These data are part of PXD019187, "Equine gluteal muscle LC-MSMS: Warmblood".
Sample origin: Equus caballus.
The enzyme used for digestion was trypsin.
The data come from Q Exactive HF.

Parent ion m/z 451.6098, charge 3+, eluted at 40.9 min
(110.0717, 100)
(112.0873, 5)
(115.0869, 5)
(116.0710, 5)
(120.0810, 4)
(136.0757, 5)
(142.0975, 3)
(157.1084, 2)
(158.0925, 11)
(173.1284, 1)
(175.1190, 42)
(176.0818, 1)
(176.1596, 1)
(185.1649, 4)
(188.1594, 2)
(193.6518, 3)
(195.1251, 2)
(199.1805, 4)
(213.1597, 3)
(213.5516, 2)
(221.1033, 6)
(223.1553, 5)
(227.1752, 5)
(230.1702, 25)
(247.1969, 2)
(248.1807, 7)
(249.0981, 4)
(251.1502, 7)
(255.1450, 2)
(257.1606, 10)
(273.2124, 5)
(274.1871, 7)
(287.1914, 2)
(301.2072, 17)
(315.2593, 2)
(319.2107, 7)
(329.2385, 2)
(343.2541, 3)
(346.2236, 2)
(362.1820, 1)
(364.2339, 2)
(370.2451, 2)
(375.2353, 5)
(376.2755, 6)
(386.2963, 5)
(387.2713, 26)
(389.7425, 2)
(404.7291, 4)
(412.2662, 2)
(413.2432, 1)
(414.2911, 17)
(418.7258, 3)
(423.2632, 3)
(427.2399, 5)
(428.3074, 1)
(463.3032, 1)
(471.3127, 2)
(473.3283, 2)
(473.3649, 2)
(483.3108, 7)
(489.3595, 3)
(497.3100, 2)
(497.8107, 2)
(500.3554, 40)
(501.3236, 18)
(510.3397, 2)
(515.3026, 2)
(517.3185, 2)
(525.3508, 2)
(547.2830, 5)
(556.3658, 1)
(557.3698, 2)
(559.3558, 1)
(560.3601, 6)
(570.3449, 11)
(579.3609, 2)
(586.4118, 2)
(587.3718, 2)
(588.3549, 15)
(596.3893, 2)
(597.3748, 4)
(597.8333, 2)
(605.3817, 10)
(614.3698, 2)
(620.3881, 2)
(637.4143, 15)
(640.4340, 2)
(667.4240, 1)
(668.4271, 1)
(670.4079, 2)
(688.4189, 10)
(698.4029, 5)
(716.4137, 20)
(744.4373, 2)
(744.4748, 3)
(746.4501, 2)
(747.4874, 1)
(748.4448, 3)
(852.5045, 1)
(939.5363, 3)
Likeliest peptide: [TMT6plex]-AISSQHLIVR
Estimated probability: 99%
Next best: none
Error: -4.7 ppm
Share of listed intensity explained: 75%
Species: Equus caballus
Precursor neutral mass: 1351.808 Da
Assignments: 110.07 = imm. H; 112.09 = imm. R-NH3; 157.11 = y1-H2O; 158.09 = y1-NH3; 175.12 = y1; 185.16 = internal-IV-CO; 199.18 = internal-LI-CO; 213.16 = internal-IV; 223.16 = internal-HL-CO; 227.18 = internal-LI; 230.17 = whole tag; 251.15 = internal-HL; 257.16 = y2-NH3; 273.21 = a1; 274.19 = y2; 301.21 = b1; 319.21 = y5++; 364.23 = internal-HLI; 370.25 = y3-NH3; 386.30 = a2; 387.27 = y3; 414.29 = b2; 418.73 = b6-NH3++; 427.24 = b6++; 463.30 = internal-HLIV; 473.33 = a3; 483.31 = b3-H2O; 500.36 = y4; 501.32 = b3; 560.36 = a4; 570.34 = b4-H2O; 588.35 = b4; 620.39 = y5-NH3; 637.41 = y5; 688.42 = a5; 698.40 = b5-H2O; 716.41 = b5; 748.44 = y6-NH3; 852.50 = y7; 939.54 = y8